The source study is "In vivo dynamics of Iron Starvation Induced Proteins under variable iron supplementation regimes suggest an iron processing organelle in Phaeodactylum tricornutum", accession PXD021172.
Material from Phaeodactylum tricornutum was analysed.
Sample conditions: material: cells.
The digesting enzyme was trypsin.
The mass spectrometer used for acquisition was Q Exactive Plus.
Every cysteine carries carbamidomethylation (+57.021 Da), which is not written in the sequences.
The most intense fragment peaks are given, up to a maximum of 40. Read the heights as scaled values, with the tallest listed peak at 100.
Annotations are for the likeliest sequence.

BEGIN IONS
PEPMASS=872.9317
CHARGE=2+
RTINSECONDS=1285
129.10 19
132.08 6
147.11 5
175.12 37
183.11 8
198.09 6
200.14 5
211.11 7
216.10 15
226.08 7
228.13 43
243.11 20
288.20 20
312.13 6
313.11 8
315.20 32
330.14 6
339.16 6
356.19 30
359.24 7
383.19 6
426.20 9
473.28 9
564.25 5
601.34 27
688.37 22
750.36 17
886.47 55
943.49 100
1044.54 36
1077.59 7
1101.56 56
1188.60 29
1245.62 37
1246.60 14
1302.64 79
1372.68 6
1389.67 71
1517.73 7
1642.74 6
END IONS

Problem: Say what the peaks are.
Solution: 943.49 y10, 1302.64 y15, 1389.67 y16, 1101.56 y12, 886.47 y9, 228.13 b2, 1245.62 y14, 175.12 y1, 1044.54 y11, 356.19 b3, 1188.60 y13, 601.34 y6, 688.37 y7, 288.20 y2, 243.11 int. NQ, 750.36 y17-H2O++, 216.10 int. QS, 473.28 y4, 426.20 b4-NH3, 359.24 y3, 211.11 b2-NH3, 1517.73 y17, 312.13 int. NQS-H2O, 339.16 b3-NH3, 198.09 int. QS-H2O, 330.14 int. NQS, 200.14 a2

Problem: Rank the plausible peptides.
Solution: LNQSGGSGTGPTSGANALR (0.99)